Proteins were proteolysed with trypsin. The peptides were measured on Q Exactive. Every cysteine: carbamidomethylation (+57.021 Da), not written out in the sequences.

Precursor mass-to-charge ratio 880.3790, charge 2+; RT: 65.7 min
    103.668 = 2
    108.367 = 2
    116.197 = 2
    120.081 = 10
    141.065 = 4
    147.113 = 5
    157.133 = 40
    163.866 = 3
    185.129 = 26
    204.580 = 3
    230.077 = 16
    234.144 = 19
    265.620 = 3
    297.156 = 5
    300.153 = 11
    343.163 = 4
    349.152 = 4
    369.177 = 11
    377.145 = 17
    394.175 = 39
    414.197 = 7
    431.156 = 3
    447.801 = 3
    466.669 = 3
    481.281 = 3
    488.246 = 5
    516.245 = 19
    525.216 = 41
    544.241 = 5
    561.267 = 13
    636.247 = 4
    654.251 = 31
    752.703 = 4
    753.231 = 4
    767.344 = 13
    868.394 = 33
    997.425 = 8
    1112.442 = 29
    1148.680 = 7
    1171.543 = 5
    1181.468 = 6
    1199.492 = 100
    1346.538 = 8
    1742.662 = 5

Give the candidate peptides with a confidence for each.
ALDNFSDETLEMCSK
Match probability: 99%
Next best: nothing close

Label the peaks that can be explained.
147.113,y_1 +K
234.144,y_2 +S
394.175,y_3 +C
525.216,y_4 +M
654.251,y_5 +E
767.344,y_6 +L
868.394,y_7 +T
997.425,y_8 +E
1112.442,y_9 +D
1199.492,y_10 +S
1346.538,y_11 +F
185.129,b_2 +AL
300.153,b_3 +D
414.197,b_4 +N
561.267,b_5 +F
377.145,y_3-NH3
636.247,y_5-H2O
1181.468,y_10-H2O
544.241,b_5-NH3
157.133,a_2
230.077,int(DN)
343.163,int(LDN)
349.152,int(NFS)
120.081,imm F